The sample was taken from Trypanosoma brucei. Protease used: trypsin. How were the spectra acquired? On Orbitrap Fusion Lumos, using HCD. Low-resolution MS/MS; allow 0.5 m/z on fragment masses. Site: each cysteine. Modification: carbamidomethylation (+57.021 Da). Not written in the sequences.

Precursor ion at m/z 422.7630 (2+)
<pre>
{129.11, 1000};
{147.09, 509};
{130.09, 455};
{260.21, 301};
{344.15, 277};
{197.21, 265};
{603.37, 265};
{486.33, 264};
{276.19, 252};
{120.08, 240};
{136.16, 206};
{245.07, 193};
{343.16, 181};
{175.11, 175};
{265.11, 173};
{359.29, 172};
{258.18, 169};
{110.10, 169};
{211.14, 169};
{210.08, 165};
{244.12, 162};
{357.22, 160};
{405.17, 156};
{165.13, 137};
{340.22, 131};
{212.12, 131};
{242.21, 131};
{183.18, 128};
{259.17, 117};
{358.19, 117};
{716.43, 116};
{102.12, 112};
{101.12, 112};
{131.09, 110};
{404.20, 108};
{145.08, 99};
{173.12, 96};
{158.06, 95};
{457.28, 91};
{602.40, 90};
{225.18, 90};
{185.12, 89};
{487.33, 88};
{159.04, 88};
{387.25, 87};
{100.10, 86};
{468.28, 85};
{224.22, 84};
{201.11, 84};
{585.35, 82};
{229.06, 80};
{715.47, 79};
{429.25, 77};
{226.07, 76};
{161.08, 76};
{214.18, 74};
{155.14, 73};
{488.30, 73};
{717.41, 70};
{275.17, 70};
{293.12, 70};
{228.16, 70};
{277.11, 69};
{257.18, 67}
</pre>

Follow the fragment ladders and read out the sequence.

The 2+ precursor at m/z 422.7630 corresponds to a neutral mass of 843.511 Da.

We read the y series from the C-terminus, starting from water plus a proton (19.018):
y1 147.09: +128.07 = K/Q
y2 260.21: +113.12 = L/I
y3 359.29: +99.08 = V
y4 487.33: +128.04 = K/Q
y6 715.47: +228.14 = a gap that could be D + L/I, or E + V, or M + P, or N + N
From the end of the y ladder to the whole peptide (MH+): 129.05 = E

b-ion series, N-terminus onward, starting at 1.007 (a proton):
b2 245.07: +244.06 = a gap that could be D + E, or F + P, or L/I + M, or M(+15.99) + P
b3 358.19: +113.12 = L/I
b4 486.33: +128.14 = K/Q
b5 585.35: +99.02 = V
Difference between MH+ less water and the last b ion: 241.16 = a gap that could be K/Q + L/I

Between the cleavages of b 245.07 and y 715.47, by the precursor mass: 115.01 = D

Answer: the peptide is EDLKVLK, with calculated mass 843.507 Da. These steps cannot tell L from I or K from Q.

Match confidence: 0.99
Ions assigned: {"y1": 147.09, "y2": 260.21, "y3": 359.29, "y4": 487.33, "y6": 715.47, "b2": 245.07, "b3": 358.19, "b4": 486.33, "b5": 585.35, "y1-H2O": 129.11, "y2-H2O": 242.21, "b2-NH3": 228.16, "b3-H2O": 340.22, "b4-H2O": 468.28, "a1": 102.12}